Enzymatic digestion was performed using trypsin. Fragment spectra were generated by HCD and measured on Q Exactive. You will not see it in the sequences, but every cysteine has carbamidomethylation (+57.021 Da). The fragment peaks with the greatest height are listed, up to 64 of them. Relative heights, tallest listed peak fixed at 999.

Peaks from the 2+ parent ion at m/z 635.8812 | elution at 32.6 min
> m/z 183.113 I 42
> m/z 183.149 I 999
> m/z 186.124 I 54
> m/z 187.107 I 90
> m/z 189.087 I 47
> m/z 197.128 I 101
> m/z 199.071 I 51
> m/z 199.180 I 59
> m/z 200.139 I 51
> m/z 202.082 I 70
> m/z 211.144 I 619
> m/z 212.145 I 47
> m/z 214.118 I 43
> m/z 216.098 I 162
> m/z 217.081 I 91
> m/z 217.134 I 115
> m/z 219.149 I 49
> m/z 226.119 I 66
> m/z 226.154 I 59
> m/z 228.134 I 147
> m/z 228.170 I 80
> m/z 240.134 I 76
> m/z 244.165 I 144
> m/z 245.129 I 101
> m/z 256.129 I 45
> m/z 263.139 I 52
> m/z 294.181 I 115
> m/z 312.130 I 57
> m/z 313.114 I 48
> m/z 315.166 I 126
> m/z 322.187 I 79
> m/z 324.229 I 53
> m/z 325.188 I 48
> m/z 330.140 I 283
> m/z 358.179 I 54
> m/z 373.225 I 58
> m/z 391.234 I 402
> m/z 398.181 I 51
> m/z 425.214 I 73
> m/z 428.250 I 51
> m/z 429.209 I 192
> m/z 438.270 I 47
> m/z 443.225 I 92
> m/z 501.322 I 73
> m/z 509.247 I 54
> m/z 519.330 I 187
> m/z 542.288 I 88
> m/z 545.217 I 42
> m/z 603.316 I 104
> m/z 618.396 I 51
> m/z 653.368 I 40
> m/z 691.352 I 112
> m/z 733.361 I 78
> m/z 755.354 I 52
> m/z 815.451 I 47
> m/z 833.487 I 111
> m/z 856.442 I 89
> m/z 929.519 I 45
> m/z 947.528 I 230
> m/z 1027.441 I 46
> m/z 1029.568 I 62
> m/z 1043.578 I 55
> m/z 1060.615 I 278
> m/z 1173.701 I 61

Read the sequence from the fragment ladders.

From precursor m/z 635.8812 and charge 2+, the neutral mass comes to 1269.748 Da.

y ions in order from the C-terminus, measured from water plus a proton (19.018):
y2 294.181: +275.163 = a gap consistent with F + K
y3 391.234: +97.053 = P
y4 519.330: +128.096 = K
y5 618.396: +99.066 = V
y7 833.487: +215.091 = a gap consistent with N + T, or Q + S
y8 947.528: +114.041 = N
y9 1060.615: +113.087 = L/I
y10 1173.701: +113.086 = L/I
From the end of the y ladder to the whole peptide (MH+): 97.05 = P

The b-ion series, read from the N-terminus, with a start of 1.007 (one proton):
b2 211.144: +210.137 = a gap consistent with L/I + P
b3 324.229: +113.085 = L/I
b4 438.270: +114.041 = N
b6 653.368: +215.098 = a gap consistent with N + T, or Q + S

So far the sequence reads PLLN[gap 215.098]VKP[gap 275.163], with masses in place of the unread parts. L = Leu or Ile.

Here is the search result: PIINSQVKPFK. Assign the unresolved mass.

Gap 215.098 -> SQ (215.091)
Gap 275.163 -> FK (275.163)
The peptide's calculated mass is 1269.745 Da.

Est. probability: 99%
Peaks accounted for:
294.18,y2
391.23,y3
519.33,y4
618.40,y5
833.49,y7
947.53,y8
1060.62,y9
1173.70,y10
211.14,b2
324.23,b3
438.27,b4
653.37,b6
373.23,y3-H2O
501.32,y4-H2O
929.52,y8-H2O
1043.58,y9-NH3
183.15,a2
200.14,int IN-CO
202.08,int NS
216.10,int SQ
217.13,int PF-CO
226.15,int KP
228.13,int IN
228.17,int VK
245.13,int PF
312.13,int NSQ-H2O
315.17,int INS
330.14,int NSQ
428.25,int IINS
429.21,int NSQV
443.23,int INSQ
212.15,b2 iso1